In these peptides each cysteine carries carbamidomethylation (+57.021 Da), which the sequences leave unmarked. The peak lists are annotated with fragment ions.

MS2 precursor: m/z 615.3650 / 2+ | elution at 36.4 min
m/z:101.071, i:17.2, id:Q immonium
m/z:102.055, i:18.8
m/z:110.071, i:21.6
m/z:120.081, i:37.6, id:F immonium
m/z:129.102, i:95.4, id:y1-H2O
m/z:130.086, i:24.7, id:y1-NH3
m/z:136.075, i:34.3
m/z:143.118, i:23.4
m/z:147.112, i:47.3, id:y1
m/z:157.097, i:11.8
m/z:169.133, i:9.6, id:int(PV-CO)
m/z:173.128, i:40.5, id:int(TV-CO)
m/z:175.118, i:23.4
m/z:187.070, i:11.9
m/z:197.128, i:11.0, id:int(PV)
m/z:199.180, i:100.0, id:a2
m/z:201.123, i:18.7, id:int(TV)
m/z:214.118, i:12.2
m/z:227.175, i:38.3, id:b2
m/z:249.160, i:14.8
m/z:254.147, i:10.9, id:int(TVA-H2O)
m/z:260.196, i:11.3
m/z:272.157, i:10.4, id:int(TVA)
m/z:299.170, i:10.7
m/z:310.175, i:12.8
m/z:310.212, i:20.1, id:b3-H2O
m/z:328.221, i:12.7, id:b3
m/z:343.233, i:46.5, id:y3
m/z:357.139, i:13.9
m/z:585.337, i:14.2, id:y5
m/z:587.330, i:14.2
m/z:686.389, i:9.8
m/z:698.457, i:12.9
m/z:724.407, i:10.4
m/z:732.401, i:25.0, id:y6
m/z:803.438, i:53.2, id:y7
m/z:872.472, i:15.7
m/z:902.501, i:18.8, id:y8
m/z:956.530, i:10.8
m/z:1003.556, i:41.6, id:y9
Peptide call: LITVAFNQPVK [0.99]
Mods: none
Precursor mass error: -2.0 ppm
Protein match: Thioredoxin-like protein 1 (TXNL1, O43396)
Location: 166-176
Measured neutral mass: 1228.715 Da

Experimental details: Sample: Homo sapiens. Recorded for this sample: run type: fraction series; strain: MHCC97H; material: cells; health: hepatocellular carcinoma; method: Q Exactive, data-dependent LC-MS/MS. The fragmentation method was HCD.